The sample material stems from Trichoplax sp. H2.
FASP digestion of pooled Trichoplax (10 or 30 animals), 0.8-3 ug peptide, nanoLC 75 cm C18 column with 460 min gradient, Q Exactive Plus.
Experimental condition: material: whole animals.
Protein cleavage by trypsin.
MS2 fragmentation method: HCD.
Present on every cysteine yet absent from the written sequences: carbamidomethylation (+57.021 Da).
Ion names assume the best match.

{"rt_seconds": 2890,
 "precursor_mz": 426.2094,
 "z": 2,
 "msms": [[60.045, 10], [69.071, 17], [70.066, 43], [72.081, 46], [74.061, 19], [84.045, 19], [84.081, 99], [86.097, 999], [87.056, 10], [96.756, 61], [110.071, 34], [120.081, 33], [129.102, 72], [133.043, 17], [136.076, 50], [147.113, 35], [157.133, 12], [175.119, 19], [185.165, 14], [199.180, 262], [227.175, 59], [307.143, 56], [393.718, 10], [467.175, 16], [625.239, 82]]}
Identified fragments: y1 147.11, y2 307.14, y3 467.18, y5 625.24, b2 227.18, y1-H2O 129.10, a2 199.18, immonium S 60.05, immonium K-NH3 84.08, immonium L/I 86.10, immonium C(cam) 133.04
Peptide: ILSACCK - 95%
Chemical formula: C34H62N10O11S2
Precursor error: +0.2 ppm
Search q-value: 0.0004
Measured neutral mass: 850.404 Da